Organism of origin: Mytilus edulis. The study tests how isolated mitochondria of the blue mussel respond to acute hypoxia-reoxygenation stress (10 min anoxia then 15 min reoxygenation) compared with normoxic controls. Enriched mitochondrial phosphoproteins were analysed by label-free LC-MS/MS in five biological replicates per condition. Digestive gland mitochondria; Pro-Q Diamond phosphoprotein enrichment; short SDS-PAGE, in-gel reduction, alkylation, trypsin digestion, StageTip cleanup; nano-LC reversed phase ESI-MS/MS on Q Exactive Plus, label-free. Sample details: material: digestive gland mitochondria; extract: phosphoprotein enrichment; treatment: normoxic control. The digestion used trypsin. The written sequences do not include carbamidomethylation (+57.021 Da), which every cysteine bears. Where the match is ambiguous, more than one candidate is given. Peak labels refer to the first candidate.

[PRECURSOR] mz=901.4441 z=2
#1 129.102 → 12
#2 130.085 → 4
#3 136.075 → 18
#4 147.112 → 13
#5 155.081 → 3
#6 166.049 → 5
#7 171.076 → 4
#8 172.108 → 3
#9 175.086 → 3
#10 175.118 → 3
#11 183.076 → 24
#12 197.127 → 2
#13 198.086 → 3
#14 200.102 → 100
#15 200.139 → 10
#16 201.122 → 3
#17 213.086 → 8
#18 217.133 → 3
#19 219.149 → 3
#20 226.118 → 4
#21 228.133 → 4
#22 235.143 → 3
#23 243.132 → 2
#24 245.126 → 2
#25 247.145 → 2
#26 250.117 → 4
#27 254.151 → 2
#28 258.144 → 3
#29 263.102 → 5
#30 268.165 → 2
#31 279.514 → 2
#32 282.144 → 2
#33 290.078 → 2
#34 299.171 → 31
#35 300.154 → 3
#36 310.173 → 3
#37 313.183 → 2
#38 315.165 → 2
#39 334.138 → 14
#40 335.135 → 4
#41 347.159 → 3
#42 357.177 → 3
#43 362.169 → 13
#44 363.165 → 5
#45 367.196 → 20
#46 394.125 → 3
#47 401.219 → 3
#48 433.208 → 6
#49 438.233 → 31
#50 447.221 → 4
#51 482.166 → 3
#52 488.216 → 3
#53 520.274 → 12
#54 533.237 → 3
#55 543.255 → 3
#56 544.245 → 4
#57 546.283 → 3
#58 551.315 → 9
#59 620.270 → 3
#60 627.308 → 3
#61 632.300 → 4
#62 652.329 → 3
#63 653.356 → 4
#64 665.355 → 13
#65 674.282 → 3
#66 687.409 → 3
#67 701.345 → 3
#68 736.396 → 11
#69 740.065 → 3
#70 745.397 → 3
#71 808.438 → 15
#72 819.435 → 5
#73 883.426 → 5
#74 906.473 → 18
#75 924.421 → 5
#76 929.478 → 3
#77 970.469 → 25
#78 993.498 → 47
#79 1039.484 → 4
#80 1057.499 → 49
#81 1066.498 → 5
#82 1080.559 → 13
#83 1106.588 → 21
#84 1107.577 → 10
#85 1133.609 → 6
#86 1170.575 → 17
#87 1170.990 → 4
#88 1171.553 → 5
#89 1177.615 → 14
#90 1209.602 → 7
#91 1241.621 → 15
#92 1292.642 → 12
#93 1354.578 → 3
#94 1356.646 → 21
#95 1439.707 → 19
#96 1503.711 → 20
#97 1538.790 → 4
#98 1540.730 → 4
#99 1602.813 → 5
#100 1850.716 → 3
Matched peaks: 147.112 y1 +K | 310.173 y2 +Y | 367.196 y3 +G | 438.233 y4 +A | 551.315 y5 +I | 665.355 y6 +N | 736.396 y7 +A | 883.426 y8 +M[Oxidation] | 970.469 y9 +S | 1057.499 y10 +S | 1170.575 y11 +L | 1241.621 y12 +A | 1356.646 y13 +D | 1503.711 y14 +F | 200.102 b2 +AQ | 299.171 b3 +V | 632.300 b6 +FDA | 745.397 b7 +L | 1066.498 b10 +SSM[Oxidation] | 129.102 y1-H2O | 130.085 y1-NH3 | 819.435 y8-CH4SO | 993.498 y10-CH4SO | 1039.484 y10-H2O | 1106.588 y11-CH4SO | 1177.615 y12-CH4SO | 1292.642 y13-CH4SO | 1439.707 y14-CH4SO | 1538.790 y15-CH4SO | 183.076 b2-NH3 | 282.144 b3-NH3 | 543.255 b5-H2O | 544.245 b5-NH3 | 172.108 a2 | 200.139 QV-CO internal | 201.122 LS internal | 219.149 VF-CO internal | 228.133 QV internal | 247.145 VF internal | 263.102 FD internal | 300.154 DAL internal | 334.138 FDA internal | 362.169 VFD internal | 433.208 VFDA internal | 447.221 FDAL internal | 136.075 Y immonium
Leading candidate: AQVFDALSSM[Oxidation]ANIAGYK - 0.99
Elemental formula: C79H124N20O26S
Intensity explained: 73%
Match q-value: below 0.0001
Taxon: Mytilus edulis